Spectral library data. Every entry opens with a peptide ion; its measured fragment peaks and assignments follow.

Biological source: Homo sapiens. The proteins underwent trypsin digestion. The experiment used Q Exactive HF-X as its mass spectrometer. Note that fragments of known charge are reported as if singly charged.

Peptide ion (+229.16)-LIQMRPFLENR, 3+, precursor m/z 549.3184
101.071	19	imm Q
110.071	57	?
112.087	14	imm R-NH3
115.087	11	?
120.081	20	imm F
136.076	53	?
158.093	11	y1-NH3
175.119	39	y1
187.145	41	?
195.113	13	?
217.134	11	?
230.171	100	cleaved tag
245.129	11	?
272.136	14	y2-NH3
289.163	29	y2
315.260	11	a1
343.255	32	b1
376.277	26	?
450.300	15	?
456.339	25	b2
535.328	10	?
554.372	12	?
558.340	10	b7 2+
580.387	21	?
584.399	19	b3
606.403	16	?
691.456	14	?
717.471	17	?
743.486	12	?
775.412	29	y6
868.535	10	?
913.593	30	?
926.584	29	?
939.609	15	?
1005.619	12	?
1024.662	28	?
1050.676	28	?
1087.667	13	?
1489.824	15	?
1645.952	13	precursor
Conf.: near certain, 99%

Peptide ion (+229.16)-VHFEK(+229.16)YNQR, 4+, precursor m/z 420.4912
101.071	4	imm Q
110.072	76	imm H
112.087	6	imm R-NH3
120.081	100	imm F
136.076	15	imm Y
148.990	4	?
158.093	6	y1-NH3
173.150	4	?
175.119	23	y1
207.032	4	?
215.276	5	?
219.656	37	?
230.171	85	cleaved tag
233.653	9	b2 2+
249.124	5	internal FE-CO
269.106	5	?
277.117	4	internal FE
286.152	4	y2-NH3
301.245	40	a1
303.179	6	y2
329.240	76	b1
400.195	5	y3-NH3
417.222	9	y3
438.304	11	a2
466.299	58	b2
487.309	7	internal EK(+229.16)
580.285	14	y4
608.336	4	?
613.368	7	b3
634.376	4	internal FEK(+229.16)
742.410	7	b4
782.426	4	?
909.464	6	?
912.470	5	?
937.544	27	y5
1048.578	10	y6-H2O
1057.535	12	?
1066.587	28	y6
1099.669	7	b5
1214.659	24	?
Conf.: near certain, 99%